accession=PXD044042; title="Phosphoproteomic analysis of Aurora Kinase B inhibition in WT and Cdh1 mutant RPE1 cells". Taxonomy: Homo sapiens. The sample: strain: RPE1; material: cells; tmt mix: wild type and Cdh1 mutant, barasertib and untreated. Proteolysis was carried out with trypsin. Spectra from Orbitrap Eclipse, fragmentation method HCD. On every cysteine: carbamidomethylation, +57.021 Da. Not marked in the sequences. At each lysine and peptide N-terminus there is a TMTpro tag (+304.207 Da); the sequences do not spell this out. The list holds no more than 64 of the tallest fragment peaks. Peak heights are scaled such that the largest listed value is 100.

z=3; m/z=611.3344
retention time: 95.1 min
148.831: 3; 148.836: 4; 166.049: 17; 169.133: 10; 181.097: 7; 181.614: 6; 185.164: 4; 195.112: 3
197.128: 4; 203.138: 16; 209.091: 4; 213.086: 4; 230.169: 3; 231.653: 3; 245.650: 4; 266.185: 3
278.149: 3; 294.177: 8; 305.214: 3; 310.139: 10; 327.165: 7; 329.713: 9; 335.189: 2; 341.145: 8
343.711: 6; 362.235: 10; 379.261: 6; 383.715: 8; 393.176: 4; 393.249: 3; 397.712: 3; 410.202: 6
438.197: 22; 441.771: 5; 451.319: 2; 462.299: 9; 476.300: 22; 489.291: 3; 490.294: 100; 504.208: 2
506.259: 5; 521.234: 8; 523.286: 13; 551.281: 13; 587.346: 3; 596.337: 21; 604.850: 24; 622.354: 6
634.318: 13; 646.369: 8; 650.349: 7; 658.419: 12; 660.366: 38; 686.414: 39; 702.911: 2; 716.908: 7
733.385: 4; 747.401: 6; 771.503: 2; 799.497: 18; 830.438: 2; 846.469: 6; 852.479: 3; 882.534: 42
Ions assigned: 203.138 y2 +IA | 852.479 y8 | 362.235 b1 +G | 490.294 b2 +Q | 587.346 b3 +P | 686.414 b4 +V | 799.497 b5 +L | 882.534 b6-98 | 462.299 a2 | 658.419 a4 | 771.503 a5 | 310.139 internal PPD | 341.145 internal PDQ | 438.197 internal PPDQ | 551.281 internal PPDQL | 650.349 internal PPDQLV | 305.214 cleaved tag
Candidate: GQPVLT(+79.97)PPDQLVIA - 0.99
Chemical formula: C74[13C]7H136N17[15N]2O26P
Calculated monoisotopic mass: 1830.9817 Da
Bond coverage: 7 of 13
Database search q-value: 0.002
Species: Homo sapiens
Neutral mass: 1830.981 Da